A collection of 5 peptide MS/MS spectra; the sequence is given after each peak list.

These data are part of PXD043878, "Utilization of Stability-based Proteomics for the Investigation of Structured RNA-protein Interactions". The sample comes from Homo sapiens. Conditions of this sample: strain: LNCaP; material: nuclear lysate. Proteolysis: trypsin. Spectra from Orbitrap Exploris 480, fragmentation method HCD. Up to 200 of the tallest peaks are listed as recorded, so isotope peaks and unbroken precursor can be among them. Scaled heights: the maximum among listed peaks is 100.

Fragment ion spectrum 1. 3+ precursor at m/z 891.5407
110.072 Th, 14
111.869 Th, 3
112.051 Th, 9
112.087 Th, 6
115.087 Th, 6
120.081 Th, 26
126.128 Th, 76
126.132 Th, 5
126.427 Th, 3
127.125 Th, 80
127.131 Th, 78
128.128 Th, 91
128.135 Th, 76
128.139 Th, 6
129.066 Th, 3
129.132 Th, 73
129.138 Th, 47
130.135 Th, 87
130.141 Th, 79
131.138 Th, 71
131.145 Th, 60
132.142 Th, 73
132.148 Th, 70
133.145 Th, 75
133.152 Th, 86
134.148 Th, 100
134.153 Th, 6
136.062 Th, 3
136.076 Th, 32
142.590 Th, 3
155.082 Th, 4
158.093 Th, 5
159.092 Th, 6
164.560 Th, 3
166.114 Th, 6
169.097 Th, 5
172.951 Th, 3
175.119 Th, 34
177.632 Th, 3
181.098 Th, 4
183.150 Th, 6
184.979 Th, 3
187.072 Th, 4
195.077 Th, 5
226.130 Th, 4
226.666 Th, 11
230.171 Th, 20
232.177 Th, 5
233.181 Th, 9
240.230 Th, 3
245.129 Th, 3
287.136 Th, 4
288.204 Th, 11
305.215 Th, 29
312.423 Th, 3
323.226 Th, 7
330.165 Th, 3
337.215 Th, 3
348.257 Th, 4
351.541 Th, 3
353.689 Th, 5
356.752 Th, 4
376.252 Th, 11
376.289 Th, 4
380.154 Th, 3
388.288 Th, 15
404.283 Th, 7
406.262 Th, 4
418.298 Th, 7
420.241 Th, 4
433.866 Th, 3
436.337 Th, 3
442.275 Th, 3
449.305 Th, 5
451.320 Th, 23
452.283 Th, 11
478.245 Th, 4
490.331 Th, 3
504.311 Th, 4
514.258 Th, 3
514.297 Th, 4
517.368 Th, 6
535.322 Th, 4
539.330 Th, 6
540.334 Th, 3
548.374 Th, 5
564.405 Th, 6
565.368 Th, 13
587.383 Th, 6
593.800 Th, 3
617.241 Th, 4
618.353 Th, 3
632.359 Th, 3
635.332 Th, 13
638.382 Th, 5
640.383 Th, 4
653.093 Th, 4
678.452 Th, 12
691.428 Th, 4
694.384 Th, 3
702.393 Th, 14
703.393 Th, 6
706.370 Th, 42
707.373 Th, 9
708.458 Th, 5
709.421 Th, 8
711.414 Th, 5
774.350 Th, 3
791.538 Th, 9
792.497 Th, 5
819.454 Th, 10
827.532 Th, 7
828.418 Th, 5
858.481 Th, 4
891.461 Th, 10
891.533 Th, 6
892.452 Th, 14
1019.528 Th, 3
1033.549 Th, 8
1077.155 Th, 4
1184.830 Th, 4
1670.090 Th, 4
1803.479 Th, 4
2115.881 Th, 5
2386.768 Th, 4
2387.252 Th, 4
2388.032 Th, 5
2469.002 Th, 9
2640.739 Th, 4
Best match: (+304.21)-FLILPDM(+15.99)LK(+304.21)NAPMLK(+304.21)
How sure: 0.90
Other candidates: none
Elemental formula: C106[13C]21H213N21[15N]6O29S2; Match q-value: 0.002; Neutral mass: 2671.600 Da; Order not shown by the fragments: P5-A11, P12-M13
Marked peaks: reporter ion = 134.148; reporter ion = 128.128; reporter ion = 130.135; reporter ion = 133.152; reporter ion = 127.125; reporter ion = 130.141; reporter ion = 127.131; reporter ion = 128.135; reporter ion = 126.128; reporter ion = 133.145; reporter ion = 129.132; reporter ion = 132.142; reporter ion = 131.138; reporter ion = 132.148; reporter ion = 131.145; reporter ion = 129.138; intact tag = 305.215; Imm-F = 120.081; y1 = 451.320; b2 = 565.368; b3 = 678.452; b1 = 452.283; b4 = 791.538; reporter ion = 134.153; y2 = 564.405; reporter ion = 128.139; reporter ion = 126.132; y4 = 792.497

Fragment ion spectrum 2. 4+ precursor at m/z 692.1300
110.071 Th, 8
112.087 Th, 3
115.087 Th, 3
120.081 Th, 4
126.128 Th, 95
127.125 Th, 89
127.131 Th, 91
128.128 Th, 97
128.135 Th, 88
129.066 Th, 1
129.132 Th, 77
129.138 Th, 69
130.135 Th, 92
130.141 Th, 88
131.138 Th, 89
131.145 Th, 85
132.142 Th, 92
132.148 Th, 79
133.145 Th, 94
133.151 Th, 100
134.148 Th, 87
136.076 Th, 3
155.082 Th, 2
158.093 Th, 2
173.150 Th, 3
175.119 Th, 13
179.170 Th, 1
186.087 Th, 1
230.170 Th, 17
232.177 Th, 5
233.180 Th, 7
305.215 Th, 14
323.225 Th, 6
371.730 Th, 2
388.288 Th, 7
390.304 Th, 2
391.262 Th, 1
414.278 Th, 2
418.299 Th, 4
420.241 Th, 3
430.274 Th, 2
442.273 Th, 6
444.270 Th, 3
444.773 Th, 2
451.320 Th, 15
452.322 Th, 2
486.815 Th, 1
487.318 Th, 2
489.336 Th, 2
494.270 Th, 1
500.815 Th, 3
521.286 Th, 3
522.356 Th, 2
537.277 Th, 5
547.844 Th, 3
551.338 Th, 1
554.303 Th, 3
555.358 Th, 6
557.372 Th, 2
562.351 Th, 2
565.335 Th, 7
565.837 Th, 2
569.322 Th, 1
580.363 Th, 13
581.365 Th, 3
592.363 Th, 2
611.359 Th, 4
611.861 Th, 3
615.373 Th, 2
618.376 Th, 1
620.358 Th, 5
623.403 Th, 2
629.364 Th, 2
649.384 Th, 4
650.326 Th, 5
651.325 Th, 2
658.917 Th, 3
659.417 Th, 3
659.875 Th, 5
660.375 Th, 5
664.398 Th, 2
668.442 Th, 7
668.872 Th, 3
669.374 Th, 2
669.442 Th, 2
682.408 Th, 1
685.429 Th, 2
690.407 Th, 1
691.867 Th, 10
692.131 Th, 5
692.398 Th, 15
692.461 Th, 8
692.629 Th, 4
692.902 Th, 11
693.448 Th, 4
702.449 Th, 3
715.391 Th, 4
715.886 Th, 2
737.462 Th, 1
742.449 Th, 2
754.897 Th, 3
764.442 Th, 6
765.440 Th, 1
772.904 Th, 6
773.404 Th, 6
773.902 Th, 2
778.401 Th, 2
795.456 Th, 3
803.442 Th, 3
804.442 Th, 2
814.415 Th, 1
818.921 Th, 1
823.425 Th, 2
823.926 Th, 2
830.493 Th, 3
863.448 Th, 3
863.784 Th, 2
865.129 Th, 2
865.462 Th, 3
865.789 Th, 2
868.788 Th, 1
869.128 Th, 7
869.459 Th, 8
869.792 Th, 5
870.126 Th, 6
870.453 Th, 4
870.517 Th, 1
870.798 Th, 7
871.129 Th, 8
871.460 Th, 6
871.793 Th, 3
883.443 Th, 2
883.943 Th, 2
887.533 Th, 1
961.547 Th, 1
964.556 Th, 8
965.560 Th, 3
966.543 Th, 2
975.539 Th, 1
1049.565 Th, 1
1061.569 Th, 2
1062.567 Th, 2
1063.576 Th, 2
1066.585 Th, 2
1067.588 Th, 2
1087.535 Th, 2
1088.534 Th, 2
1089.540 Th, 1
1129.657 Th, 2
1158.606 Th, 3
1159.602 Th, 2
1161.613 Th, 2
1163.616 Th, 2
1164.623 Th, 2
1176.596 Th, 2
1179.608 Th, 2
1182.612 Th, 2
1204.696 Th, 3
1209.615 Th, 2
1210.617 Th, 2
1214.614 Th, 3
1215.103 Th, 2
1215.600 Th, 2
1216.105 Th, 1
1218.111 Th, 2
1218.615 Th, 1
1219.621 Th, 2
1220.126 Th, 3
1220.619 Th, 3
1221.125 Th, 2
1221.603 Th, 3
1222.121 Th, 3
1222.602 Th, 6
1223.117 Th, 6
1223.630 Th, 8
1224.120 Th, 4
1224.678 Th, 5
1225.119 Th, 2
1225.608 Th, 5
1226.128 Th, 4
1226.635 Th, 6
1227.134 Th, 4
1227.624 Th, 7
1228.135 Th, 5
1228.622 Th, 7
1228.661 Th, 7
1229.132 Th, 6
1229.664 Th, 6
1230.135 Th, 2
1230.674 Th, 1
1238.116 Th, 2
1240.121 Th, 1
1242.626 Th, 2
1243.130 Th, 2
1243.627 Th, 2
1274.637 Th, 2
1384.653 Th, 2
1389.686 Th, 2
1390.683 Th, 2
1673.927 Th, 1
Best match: (+304.21)-RLQGQLEQGDDTAAERLEK(+304.21)
How sure: 0.99
Other candidates: none
Elemental formula: C104[13C]14H199N31[15N]4O40; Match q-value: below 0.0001; Neutral mass: 2764.491 Da; Order not shown by the fragments: R1-Q3, G4-Q5, G9-D10, A13-L17
Marked peaks: reporter ion = 133.151; reporter ion = 128.128; reporter ion = 126.128; reporter ion = 133.145; reporter ion = 130.135; reporter ion = 132.142; reporter ion = 127.131; reporter ion = 131.138; reporter ion = 127.125; reporter ion = 130.141; reporter ion = 128.135; reporter ion = 134.148; reporter ion = 131.145; reporter ion = 132.148; reporter ion = 129.132; reporter ion = 129.138; y1 = 451.320; intact tag = 305.215; y2 = 580.363; b7^2+ = 565.335; b11^2+ = 772.904; b11^2+ iso1 = 773.404; y9-H2O^2+ = 659.875; y9-H2O^2+ iso1 = 660.375; precursor^4+ = 692.131; b8-H2O^2+ = 620.358; y8^2+ = 611.359; b10^2+ = 715.391; b5^2+ = 444.270; y8^2+ iso1 = 611.861; b3 = 702.449; y2 iso1 = 581.365; Imm-R-NH3 = 112.087; y11^2+ = 754.897; y8-NH3 = 1204.696; b6^2+ = 500.815; y9^2+ = 668.872; b3-NH3 = 685.429; b7^2+ iso1 = 565.837; y9^2+ iso1 = 669.374; y2-H2O = 562.351; b2-NH3 = 557.372; b8^2+ = 629.364; b10^2+ iso1 = 715.886; b4-NH3 = 742.449; y1 iso1 = 452.322; y13^2+ iso1 = 883.943; b11^2+ iso2 = 773.902; b5^2+ iso1 = 444.773; b4-NH3^2+ = 371.730; y13^2+ = 883.443; b12^2+ iso1 = 823.926; b7 = 1129.657; b12^2+ = 823.425; b12-H2O^2+ = 814.415; b5-NH3 = 870.517; y12^2+ = 818.921; b5 = 887.533

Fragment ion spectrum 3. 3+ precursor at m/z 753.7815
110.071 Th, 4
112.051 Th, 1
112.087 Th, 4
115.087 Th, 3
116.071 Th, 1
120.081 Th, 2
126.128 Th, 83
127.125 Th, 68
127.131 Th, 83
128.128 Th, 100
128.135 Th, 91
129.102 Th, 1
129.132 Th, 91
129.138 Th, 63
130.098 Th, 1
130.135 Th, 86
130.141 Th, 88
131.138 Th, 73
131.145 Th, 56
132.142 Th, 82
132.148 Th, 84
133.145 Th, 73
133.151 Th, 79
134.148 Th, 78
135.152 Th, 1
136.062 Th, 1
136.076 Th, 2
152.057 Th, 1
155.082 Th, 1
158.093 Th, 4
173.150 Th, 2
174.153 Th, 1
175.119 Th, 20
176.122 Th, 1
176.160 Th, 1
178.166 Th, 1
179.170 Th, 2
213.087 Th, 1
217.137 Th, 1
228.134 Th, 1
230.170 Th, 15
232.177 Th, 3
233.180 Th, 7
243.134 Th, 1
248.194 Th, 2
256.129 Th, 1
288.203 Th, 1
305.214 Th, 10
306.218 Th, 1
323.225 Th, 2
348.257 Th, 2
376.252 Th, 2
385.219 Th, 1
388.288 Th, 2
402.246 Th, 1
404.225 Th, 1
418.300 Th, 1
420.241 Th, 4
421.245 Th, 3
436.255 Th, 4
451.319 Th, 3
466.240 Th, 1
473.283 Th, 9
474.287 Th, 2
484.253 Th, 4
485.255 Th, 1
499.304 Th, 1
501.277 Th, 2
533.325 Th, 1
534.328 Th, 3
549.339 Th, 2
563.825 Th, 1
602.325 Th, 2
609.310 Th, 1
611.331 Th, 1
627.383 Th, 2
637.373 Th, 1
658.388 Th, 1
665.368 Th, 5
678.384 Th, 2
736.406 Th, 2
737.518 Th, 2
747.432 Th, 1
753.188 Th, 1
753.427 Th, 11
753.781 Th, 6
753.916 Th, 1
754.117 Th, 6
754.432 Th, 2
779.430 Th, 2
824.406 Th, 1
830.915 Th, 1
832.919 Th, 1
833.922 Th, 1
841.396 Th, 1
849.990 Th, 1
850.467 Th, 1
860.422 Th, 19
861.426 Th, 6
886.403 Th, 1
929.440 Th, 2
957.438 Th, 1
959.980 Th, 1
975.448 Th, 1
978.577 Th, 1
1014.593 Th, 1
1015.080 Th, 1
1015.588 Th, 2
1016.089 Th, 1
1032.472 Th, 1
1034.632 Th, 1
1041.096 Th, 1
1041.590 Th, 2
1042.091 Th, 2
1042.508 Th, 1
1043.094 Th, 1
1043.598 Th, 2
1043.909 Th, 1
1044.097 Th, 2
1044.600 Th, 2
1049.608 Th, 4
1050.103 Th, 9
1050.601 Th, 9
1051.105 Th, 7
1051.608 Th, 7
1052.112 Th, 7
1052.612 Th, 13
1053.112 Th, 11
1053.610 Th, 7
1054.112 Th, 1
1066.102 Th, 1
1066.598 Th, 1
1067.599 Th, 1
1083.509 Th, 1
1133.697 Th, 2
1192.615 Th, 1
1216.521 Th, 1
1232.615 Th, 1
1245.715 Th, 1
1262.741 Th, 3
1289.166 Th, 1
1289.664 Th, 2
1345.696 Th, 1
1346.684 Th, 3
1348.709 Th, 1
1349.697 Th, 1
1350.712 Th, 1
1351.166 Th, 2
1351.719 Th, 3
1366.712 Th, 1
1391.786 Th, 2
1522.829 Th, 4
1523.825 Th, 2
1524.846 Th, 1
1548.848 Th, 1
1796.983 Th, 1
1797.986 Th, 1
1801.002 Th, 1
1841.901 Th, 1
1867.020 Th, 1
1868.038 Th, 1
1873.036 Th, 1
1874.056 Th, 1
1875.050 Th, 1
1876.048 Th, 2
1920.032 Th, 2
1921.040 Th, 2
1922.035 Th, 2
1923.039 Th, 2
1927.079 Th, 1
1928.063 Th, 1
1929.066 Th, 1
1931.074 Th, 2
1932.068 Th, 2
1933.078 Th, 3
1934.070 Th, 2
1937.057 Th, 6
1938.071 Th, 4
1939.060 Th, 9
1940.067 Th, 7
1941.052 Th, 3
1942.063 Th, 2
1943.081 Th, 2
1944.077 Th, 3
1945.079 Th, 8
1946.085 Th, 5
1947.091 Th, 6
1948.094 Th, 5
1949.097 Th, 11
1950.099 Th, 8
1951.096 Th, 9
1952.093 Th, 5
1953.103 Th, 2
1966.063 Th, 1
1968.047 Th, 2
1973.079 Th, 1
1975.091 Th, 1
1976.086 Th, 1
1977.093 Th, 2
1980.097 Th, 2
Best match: (+304.21)-K(+304.21)MEEVK(+304.21)EANIR
How sure: 0.99
Other candidates: none
Elemental formula: C80[13C]21H174N20[15N]6O28S; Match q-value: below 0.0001; Neutral mass: 2258.323 Da; Order not shown by the fragments: none
Marked peaks: reporter ion = 128.128; reporter ion = 129.132; reporter ion = 128.135; reporter ion = 130.141; reporter ion = 130.135; reporter ion = 132.148; reporter ion = 126.128; reporter ion = 127.131; reporter ion = 132.142; reporter ion = 133.151; reporter ion = 134.148; reporter ion = 133.145; reporter ion = 131.138; reporter ion = 127.125; reporter ion = 129.138; reporter ion = 131.145; y1 = 175.119; intact tag = 305.214; y4 = 473.283; precursor^3+ = 753.781; precursor^3+ iso1 = 754.117; y10 = 1522.829; Imm-R-NH3 = 112.087; y1-NH3 = 158.093; y8 = 1262.741; b1 = 737.518; y7 = 1133.697; y5 = 602.325; y10 iso1 = 1523.825; y4 iso1 = 474.287; y9 = 1391.786; y1 iso1 = 176.122; y3 = 402.246; reporter ion = 135.152; y2 = 288.203; y3-NH3 = 385.219; b4^2+ = 563.825; y6 = 1034.632; intact tag iso1 = 306.218; b3^2+ = 499.304; y8-NH3 = 1245.715

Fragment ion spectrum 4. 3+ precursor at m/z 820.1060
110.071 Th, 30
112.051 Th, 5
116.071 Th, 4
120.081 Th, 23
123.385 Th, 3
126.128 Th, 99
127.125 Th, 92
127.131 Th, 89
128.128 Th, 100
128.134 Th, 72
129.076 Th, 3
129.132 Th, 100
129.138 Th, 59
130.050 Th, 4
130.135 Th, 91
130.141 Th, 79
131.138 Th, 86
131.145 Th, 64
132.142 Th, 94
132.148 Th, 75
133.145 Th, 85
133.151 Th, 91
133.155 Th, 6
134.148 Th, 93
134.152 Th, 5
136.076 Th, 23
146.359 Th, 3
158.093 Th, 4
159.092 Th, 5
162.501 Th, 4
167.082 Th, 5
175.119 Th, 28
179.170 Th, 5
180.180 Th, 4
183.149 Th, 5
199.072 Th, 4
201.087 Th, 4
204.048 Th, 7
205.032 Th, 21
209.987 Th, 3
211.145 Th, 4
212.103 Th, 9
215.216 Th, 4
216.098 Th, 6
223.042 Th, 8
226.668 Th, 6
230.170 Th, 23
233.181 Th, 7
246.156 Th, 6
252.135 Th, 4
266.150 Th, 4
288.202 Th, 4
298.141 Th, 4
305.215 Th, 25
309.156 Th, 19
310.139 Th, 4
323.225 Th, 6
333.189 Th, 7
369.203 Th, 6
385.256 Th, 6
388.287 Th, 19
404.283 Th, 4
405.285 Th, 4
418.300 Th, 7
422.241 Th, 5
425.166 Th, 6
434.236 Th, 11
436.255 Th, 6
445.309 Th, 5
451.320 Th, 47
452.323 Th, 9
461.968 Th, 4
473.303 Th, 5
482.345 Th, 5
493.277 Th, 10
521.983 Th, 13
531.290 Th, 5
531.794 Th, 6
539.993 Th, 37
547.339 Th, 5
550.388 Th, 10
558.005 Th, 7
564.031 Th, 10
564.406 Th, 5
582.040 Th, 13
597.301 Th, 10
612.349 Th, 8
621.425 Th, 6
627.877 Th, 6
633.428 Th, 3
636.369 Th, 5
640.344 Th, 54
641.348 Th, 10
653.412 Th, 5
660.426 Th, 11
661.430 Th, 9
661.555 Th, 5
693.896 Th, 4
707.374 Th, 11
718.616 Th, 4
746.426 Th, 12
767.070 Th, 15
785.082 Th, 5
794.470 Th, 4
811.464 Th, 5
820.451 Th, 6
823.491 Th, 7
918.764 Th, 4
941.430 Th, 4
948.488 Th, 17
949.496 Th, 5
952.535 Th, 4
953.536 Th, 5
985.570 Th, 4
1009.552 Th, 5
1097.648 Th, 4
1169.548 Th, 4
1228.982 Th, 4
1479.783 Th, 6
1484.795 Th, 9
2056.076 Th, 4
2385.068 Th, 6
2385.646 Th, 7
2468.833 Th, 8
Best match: (+304.21)-MGFPPNIVESAAENM(+15.99)VK(+304.21)
How sure: 0.90
Other candidates: none
Elemental formula: C96[13C]14H178N22[15N]4O32S2; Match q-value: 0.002; Neutral mass: 2457.296 Da; Order not shown by the fragments: P4-N6, I7-E13, N14-M15
Marked peaks: reporter ion = 128.128; reporter ion = 129.132; reporter ion = 126.128; reporter ion = 132.142; reporter ion = 134.148; reporter ion = 127.125; reporter ion = 130.135; reporter ion = 133.151; reporter ion = 127.131; reporter ion = 131.138; reporter ion = 133.145; reporter ion = 130.141; reporter ion = 132.148; reporter ion = 128.134; reporter ion = 131.145; reporter ion = 129.138; b3 = 640.344; y1 = 451.320; intact tag = 305.215; Imm-F = 120.081; int PPN = 309.156; b6 = 948.488; y2 = 550.388; b2 = 493.277; b3 iso1 = 641.348; y1 iso1 = 452.323; a3 = 612.349; reporter ion = 133.155; b1 = 436.255; reporter ion = 134.152; int PPNI = 422.241; b6 iso1 = 949.496; y4 = 811.464; y3-CH4SO = 633.428

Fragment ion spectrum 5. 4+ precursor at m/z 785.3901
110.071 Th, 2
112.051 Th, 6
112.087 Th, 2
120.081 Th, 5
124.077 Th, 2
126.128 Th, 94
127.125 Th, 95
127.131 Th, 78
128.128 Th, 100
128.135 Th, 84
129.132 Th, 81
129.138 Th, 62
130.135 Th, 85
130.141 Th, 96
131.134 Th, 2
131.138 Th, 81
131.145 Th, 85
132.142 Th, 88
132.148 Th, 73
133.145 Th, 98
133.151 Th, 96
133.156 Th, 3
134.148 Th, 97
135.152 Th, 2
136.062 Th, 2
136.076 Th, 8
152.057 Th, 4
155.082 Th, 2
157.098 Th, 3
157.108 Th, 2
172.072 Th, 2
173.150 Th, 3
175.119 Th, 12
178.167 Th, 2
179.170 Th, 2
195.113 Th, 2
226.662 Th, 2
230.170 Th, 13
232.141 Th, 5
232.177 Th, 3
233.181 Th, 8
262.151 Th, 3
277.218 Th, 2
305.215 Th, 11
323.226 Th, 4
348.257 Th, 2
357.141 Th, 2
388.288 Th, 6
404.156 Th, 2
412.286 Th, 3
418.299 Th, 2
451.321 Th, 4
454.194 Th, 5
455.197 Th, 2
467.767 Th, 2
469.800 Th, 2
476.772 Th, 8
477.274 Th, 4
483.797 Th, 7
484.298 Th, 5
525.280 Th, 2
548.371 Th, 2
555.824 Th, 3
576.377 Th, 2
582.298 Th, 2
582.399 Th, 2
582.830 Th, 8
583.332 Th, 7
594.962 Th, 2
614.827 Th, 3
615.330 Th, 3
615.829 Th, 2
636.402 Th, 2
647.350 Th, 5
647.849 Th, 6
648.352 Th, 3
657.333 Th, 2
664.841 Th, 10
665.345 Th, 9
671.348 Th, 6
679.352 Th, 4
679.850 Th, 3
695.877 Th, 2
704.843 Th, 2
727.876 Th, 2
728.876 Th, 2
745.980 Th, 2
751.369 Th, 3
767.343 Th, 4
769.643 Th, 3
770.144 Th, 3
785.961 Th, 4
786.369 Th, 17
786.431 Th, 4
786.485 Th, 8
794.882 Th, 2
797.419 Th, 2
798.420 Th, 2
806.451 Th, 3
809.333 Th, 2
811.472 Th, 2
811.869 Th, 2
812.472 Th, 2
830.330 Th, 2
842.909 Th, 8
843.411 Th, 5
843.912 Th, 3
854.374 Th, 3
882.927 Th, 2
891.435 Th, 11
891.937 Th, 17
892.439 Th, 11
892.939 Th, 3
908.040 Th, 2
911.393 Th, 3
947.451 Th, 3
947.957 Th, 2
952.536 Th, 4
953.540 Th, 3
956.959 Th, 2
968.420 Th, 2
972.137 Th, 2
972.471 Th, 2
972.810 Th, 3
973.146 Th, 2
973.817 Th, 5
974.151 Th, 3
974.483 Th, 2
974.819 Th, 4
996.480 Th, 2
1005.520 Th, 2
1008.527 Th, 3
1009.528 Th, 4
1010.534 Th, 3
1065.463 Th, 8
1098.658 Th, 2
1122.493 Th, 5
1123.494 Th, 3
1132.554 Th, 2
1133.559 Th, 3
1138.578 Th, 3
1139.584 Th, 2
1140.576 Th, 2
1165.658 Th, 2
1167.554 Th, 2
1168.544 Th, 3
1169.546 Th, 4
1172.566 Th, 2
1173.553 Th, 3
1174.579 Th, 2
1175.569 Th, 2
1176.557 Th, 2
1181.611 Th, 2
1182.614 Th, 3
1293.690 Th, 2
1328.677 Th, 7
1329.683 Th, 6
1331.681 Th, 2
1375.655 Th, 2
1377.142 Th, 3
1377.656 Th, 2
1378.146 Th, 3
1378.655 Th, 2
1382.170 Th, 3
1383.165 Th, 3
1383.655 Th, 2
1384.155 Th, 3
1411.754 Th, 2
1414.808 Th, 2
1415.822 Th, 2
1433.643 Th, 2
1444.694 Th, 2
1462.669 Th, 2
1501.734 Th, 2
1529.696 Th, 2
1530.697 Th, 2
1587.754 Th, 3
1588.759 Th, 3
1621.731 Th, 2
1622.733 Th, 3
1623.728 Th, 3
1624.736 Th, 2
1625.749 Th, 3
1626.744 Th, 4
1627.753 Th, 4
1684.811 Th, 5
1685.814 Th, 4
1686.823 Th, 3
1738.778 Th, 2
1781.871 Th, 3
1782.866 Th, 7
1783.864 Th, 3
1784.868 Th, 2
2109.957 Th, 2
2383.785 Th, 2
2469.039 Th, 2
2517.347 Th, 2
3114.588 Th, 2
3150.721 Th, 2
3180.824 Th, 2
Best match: (+304.21)-K(+304.21)NDM(+15.99)DEPPSGDFGGDEEK(+304.21)SR
How sure: 0.99
Other candidates: none
Elemental formula: C113[13C]21H211N29[15N]6O48S; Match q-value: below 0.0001; Neutral mass: 3137.531 Da; Order not shown by the fragments: K1-D3, M4-D5, S9-D11, G13-D15, E16-K18
Marked peaks: reporter ion = 128.128; reporter ion = 133.145; reporter ion = 134.148; reporter ion = 133.151; reporter ion = 130.141; reporter ion = 127.125; reporter ion = 126.128; reporter ion = 132.142; reporter ion = 131.145; reporter ion = 130.135; reporter ion = 128.135; reporter ion = 129.132; reporter ion = 131.138; reporter ion = 127.131; reporter ion = 132.148; reporter ion = 129.138; y14^2+ iso1 = 891.937; y1 = 175.119; intact tag = 305.215; y14^2+ = 891.435; y14^2+ iso2 = 892.439; y9^2+ = 664.841; y9^2+ iso1 = 665.345; y5^2+ = 476.772; y13^2+ = 842.909; b3^2+ = 483.797; y9 = 1328.677; y9 iso1 = 1329.683; b3^2+ iso1 = 484.298; y13 = 1684.811; y13^2+ iso1 = 843.411; int PPSGD = 454.194; Imm-F = 120.081; y5^2+ iso1 = 477.274; y5 = 952.536; y13 iso1 = 1685.814; b6^2+ = 679.352; y5 iso1 = 953.540; b6^2+ iso1 = 679.850; y13^2+ iso2 = 843.912; y14^2+ iso3 = 892.939; y8 iso1 = 1182.614; b5^2+ iso1 = 615.330; y2 = 262.151; reporter ion = 133.156; y14 = 1781.871; y15-NH3^2+ = 947.451; y12 iso1 = 1588.759; b5^2+ = 614.827; y13 iso2 = 1686.823; y12 = 1587.754; b6-CH4SO = 1293.690; y1-H2O = 157.108; y14-NH3^2+ = 882.927; y5-H2O^2+ = 467.767; y8 = 1181.611; int PSGD = 357.141; y15-NH3^2+ iso1 = 947.957; reporter ion = 131.134; Imm-R-NH3 = 112.087; int PPSGD iso1 = 455.197; b7^2+ = 727.876; y8-H2O^2+ = 582.298; reporter ion = 135.152; y6-H2O^2+ = 525.280; b5^2+ iso2 = 615.829